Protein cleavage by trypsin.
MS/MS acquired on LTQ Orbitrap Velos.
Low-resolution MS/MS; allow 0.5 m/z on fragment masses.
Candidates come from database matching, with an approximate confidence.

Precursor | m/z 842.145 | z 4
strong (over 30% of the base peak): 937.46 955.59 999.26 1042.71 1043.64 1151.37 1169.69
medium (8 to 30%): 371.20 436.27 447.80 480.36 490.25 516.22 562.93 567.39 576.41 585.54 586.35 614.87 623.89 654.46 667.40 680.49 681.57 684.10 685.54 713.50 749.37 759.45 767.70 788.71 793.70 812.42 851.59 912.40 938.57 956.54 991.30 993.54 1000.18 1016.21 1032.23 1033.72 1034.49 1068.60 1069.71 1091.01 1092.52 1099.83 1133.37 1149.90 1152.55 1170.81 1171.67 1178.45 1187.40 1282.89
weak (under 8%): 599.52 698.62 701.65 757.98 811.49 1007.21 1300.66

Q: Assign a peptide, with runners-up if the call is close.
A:
#1 KSTYSLSSTLTLSSSEYQSHNAYAC[+57.0215]EVSHK	0.99

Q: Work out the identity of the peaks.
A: y3 (371.20), b4 (480.36), b5 (567.39), b11²⁺ (585.54), y5 (599.52), b6 (680.49), b13²⁺ (685.54), y6 (759.45), y7-H2O (812.42), b9 or y16²⁺ (955.59), y8 (993.54), y17²⁺ (999.26), y18²⁺ (1042.71), b10 (1068.60), b10+i (1069.71), y20²⁺ (1149.90), b21²⁺ (1151.37), b11 (1169.69), b11+i (1170.81), b22²⁺ (1187.40), b12 (1282.89)

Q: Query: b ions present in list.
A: b4, b5, b6, b10, b11, b12, b13, b21 and b22.